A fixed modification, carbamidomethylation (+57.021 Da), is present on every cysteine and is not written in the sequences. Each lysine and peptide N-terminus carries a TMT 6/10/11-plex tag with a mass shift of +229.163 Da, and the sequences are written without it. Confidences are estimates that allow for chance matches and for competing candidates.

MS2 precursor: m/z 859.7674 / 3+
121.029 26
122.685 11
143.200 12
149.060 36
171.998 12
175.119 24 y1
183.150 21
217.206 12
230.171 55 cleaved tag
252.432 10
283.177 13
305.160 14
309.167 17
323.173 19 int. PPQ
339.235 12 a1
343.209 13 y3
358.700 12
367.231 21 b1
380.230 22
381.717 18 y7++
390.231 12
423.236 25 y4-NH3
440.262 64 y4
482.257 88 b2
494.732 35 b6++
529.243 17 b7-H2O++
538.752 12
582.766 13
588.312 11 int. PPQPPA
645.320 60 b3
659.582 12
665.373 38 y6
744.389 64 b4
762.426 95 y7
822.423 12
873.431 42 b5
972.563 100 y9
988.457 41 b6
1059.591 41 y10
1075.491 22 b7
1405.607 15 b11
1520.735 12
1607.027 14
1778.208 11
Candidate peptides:
1. HDYVEDSSEGGLSPLPPQPPAR | 0.99
Modifications: only the fixed ones
Molecular formula: C110[13C]4H174N29[15N]O38
Monoisotopic mass: 2576.2710 Da
Error: +3.6 ppm
Bond coverage: 15 of 21
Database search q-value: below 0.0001
Protein match: Protein bassoon (Bsn, O88737)
Protein positions: 827-848
Organism: Mus musculus
Neutral mass: 2576.280 Da

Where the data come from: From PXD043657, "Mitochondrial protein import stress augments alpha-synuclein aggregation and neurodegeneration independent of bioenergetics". The sample material stems from Mus musculus. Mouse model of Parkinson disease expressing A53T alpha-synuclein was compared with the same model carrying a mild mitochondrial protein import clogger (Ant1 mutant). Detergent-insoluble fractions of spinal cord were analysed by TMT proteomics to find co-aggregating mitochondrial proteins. Conditions of this sample: material: spinal cord, Triton X-100 insoluble fraction; extract: 0.5% Triton X-100 insoluble fraction. The peptides result from digestion with trypsin. Acquisition was done on Orbitrap Fusion Lumos.